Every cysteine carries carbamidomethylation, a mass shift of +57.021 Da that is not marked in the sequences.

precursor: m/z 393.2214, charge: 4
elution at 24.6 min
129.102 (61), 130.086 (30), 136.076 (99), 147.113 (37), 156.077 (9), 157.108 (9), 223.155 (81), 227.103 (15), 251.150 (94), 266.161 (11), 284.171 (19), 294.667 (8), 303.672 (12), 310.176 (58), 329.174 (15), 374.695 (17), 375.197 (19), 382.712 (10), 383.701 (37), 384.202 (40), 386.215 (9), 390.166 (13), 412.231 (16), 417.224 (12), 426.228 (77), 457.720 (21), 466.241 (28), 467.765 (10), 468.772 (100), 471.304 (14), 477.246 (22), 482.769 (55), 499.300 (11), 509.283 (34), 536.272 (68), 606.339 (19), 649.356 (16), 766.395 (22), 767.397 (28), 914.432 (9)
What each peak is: 147.11 -> y1 +K, 284.17 -> y2 +H, 412.23 -> y3 +Q, 509.28 -> y4 +P, 606.34 -> y5 +P, 303.67 -> y5(2+), 466.24 -> b4, 382.71 -> b7(2+) +ARA, 426.23 -> b8(2+) +S, 482.77 -> b9(2+) +I, 129.10 -> y1-H2O, 130.09 -> y1-NH3, 266.16 -> y2-H2O, 417.22 -> b8-H2O(2+), 386.22 -> internal-ARAS
Hits:
1) RPPDARASIPPQHK [confident]
Formula: C68H112N24O19; Theoretical neutral mass: 1568.8536 Da; Bond coverage: 8 of 13; Source protein: Brahma-associated protein of 60 kDa isoform X1 (LOC113508807, A0A7E5X4V9); Precursor neutral mass: 1568.856 Da; Residues whose order the peaks leave open: R1-D4, A5-A7

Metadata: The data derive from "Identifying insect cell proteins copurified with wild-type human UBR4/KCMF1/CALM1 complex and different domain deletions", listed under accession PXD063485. Material from Trichoplusia ni was analysed. Recorded for this sample: strain: High Five cells; material: purified recombinant human UBR4/KCMF1/CALM1 complex with copurified insect proteins; extract: HisTrap affinity and size-exclusion purification. enzyme=trypsin. Spectra were recorded on Orbitrap Exploris 480 using HCD fragmentation.